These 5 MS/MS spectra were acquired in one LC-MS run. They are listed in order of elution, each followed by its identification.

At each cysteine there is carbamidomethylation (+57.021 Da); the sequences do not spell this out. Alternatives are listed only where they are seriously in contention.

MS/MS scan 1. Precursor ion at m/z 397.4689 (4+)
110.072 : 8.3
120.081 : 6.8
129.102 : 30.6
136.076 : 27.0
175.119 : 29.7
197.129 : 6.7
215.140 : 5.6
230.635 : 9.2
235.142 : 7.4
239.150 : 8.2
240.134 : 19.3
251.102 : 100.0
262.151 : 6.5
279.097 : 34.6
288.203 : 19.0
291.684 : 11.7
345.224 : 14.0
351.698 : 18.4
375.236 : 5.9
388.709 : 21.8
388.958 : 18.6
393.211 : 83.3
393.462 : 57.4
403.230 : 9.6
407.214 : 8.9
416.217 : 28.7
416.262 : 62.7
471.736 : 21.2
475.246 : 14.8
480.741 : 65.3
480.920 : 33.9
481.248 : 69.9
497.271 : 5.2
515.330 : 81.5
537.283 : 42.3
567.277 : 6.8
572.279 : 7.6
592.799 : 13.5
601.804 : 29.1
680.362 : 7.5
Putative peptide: KQKELEELERER
Probability: 99%
Elemental formula: C66H115N21O24; Precursor neutral mass: 1585.846 Da; Order not fixed by the main ion series: K1-K3, L8-E9, R10-E11
Fragment assignments: b2-18^2+ at 120.081; y1 at 175.119; y3^2+ at 230.635; b2-18 at 239.150; b2-17 at 240.134; y5^2+ at 351.698; prec-17^4+ at 393.211; prec-17^4+ iso1 at 393.462; y6-18^2+ at 407.214; y6^2+ at 416.217; y7-18^2+ at 471.736; y7^2+ at 480.741; b4-17 at 497.271; y8^2+ at 537.283; y4-17 at 572.279; y9-18^2+ at 592.799; y9^2+ at 601.804

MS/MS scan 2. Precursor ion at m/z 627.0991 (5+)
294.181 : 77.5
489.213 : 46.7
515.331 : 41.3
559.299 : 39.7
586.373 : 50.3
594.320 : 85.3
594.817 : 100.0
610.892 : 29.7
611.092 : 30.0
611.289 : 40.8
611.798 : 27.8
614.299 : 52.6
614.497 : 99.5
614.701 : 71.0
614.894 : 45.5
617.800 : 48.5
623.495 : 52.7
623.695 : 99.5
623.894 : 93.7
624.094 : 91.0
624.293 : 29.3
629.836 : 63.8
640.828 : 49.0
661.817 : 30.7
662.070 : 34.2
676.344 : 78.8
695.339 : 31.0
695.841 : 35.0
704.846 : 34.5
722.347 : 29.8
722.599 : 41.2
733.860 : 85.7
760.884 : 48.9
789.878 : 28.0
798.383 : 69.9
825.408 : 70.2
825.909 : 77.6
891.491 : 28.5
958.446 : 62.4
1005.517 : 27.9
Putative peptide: NMKDAKDKLESEM[Oxidation]EDAYHEHQANLLR
Probability: 85%
Elemental formula: C130H207N39O47S2; Precursor neutral mass: 3130.459 Da; Order not fixed by the main ion series: N1-D4, A5-E12, H18-Q21, N23-R26
Fragment assignments: b4 at 489.213; y4 at 515.331; y9^2+ at 559.299; y5 at 586.373; prec-64^5+ at 614.299; prec-64^5+ iso1 at 614.497; prec-64^5+ iso2 at 614.701; prec-18^5+ at 623.495; prec-17^5+ at 623.695; prec-17^5+ iso1 at 623.894; prec-17^5+ iso2 at 624.094; prec-17^5+ iso3 at 624.293; y10^2+ at 640.828; y11^2+ at 676.344; b12^2+ at 695.339; b12^2+ iso1 at 695.841; y12^2+ at 733.860; y13-17^2+ at 789.878; y13^2+ at 798.383

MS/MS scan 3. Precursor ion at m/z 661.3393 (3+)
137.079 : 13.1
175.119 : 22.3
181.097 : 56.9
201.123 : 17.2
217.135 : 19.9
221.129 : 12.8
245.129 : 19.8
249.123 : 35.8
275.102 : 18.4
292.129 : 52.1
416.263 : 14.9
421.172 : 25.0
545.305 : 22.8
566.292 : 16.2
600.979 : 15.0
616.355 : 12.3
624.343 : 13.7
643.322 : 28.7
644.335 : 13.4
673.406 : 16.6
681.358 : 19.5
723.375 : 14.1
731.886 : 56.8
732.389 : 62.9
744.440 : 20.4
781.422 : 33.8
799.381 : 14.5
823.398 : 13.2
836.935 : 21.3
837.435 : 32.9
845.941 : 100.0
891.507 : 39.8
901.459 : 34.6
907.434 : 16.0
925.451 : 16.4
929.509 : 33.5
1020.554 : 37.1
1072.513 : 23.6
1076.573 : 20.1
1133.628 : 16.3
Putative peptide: YQEVTNNLEFAKELQR
Probability: 99%
Elemental formula: C87H136N24O29; Precursor neutral mass: 1980.996 Da; Order not fixed by the main ion series: Y1-Q2, L14-Q15
Fragment assignments: y1 at 175.119; internal VT at 201.123; b2-17 at 275.102; b2 at 292.129; y3 at 416.263; b3 at 421.172; y4 at 545.305; y10^2+ at 624.343; y5 at 673.406; y11^2+ at 681.358; y12-17^2+ at 723.375; y12^2+ at 731.886; y12^2+ iso1 at 732.389; y6 at 744.440; y13^2+ at 781.422; y14-18^2+ at 836.935; y14-17^2+ at 837.435; y14^2+ at 845.941; y7 at 891.507; y15-17^2+ at 901.459; y8 at 1020.554; y9 at 1133.628

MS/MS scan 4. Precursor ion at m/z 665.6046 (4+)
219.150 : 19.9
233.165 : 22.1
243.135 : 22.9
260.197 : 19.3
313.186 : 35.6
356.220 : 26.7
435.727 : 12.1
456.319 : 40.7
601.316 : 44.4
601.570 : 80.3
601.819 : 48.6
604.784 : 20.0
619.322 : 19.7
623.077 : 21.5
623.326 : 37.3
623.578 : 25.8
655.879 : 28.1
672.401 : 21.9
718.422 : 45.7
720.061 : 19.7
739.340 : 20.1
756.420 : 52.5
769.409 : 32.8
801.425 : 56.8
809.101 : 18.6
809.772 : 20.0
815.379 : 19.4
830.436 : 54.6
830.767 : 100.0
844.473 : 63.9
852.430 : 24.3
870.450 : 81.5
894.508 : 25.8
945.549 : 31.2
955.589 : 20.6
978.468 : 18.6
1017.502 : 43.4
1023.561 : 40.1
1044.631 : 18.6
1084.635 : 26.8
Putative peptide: GISPM[Oxidation]NRPPLSDKNIEQYFPVLK
Probability: 90%
Elemental formula: C120H191N31O35S; Precursor neutral mass: 2658.389 Da; Order not fixed by the main ion series: G1-I2, P4-M5, N6-I15, Q17-F19, P20-V21, L22-K23
Fragment assignments: y2 at 260.197; y4 at 456.319; y20^4+ at 601.316; y20^4+ iso1 at 601.570; y20^4+ iso2 at 601.819; y21^4+ at 623.077; y21^4+ iso1 at 623.326; y21^4+ iso2 at 623.578; y18^3+ at 720.061; y20^3+ at 801.425; y21^3+ at 830.436; y21^3+ iso1 at 830.767; y7 at 894.508; y8 at 1023.561

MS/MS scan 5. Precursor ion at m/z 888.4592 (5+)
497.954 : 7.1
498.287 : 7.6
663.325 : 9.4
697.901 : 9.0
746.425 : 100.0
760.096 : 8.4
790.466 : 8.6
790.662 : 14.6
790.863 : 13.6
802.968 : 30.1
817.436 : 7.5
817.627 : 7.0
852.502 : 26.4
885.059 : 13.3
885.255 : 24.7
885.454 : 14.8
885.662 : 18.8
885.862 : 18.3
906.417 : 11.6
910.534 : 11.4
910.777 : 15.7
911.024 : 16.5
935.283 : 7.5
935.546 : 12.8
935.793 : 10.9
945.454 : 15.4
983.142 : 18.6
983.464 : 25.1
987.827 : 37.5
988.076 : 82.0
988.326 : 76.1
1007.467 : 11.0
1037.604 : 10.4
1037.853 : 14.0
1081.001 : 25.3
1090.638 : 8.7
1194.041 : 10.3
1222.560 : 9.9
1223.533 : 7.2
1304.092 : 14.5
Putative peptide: EIDERNRPLSDEELDAMFPEGYKVLPPPAGYVPIRTPAR
Probability: 90%
Elemental formula: C198H309N53O61S; Precursor neutral mass: 4437.260 Da; Order not fixed by the main ion series: E1-D11, E12-D15, A16-M17, P19-E20, P27-R39
Fragment assignments: y14^3+ at 497.954; y14^3+ iso1 at 498.287; b11^2+ at 663.325; y13^2+ at 697.901; y14^2+ at 746.425; y21^3+ at 760.096; y15^2+ at 802.968; y16^2+ at 852.502; prec-17^5+ at 885.059; prec-17^5+ iso1 at 885.255; prec-17^5+ iso2 at 885.454; prec-17^5+ iso3 at 885.662; b15^2+ at 906.417; b24^3+ at 945.454; b25^3+ at 983.142; b17^2+ at 1007.467; b18^2+ at 1081.001; b20^2+ at 1194.041; b21^2+ at 1222.560; b22^2+ at 1304.092

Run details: The sample was taken from Homo sapiens. Experimental condition: strain: HEK293T; material: cells. The peptides come from proteins digested with trypsin. Which fragmentation method? HCD.